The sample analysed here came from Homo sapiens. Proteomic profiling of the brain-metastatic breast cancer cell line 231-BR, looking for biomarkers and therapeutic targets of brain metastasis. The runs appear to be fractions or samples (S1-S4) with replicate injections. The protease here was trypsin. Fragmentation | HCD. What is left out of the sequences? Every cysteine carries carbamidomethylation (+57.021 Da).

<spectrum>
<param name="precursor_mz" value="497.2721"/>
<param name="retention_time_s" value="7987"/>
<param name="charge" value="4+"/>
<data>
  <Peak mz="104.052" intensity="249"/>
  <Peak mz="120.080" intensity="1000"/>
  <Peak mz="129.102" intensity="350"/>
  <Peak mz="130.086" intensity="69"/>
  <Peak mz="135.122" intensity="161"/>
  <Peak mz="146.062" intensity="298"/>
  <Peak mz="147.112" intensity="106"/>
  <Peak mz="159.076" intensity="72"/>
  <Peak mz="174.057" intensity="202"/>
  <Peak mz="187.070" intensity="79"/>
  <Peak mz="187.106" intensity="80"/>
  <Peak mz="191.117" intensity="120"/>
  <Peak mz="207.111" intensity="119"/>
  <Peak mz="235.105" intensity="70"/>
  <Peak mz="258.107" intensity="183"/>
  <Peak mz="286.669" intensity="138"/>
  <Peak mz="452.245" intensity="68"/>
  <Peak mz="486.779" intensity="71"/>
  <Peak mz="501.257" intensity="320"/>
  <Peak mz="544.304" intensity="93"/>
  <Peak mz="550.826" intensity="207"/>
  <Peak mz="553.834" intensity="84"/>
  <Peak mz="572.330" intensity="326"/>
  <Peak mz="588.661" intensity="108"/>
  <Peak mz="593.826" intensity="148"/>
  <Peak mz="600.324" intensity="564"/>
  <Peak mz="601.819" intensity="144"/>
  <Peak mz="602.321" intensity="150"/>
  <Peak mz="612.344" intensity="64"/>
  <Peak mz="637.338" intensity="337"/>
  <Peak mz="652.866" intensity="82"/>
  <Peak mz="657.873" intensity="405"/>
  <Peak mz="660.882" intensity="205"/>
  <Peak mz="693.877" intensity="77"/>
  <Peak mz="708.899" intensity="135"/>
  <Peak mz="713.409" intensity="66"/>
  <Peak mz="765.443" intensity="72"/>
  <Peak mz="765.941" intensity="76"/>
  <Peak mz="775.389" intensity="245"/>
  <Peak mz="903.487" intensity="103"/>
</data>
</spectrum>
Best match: VRMNVLADALKSINNAEK
Certainty: highly likely, 90%
Close rivals: none close
Mods: none
Calculated mass: 1985.0728 Da
Bonds covered: 8 of 17
Precursor neutral mass: 1985.059 Da
Stretches of unproven order: V1-N4, A9-L10, S12-E17
Fragment annotation:
104.052  immonium M
120.080  b2-NH3++
129.102  y1-H2O
130.086  y1-NH3
147.112  y1
159.076  internal AD-CO
187.070  internal AD
258.107  internal ADA
452.245  y8++
501.257  b4
544.304  y10++
572.330  a5
600.324  b5
601.819  y11++
602.321  y11++ 13C
637.338  y12++
693.877  y13++
713.409  b6
775.389  y7
903.487  y8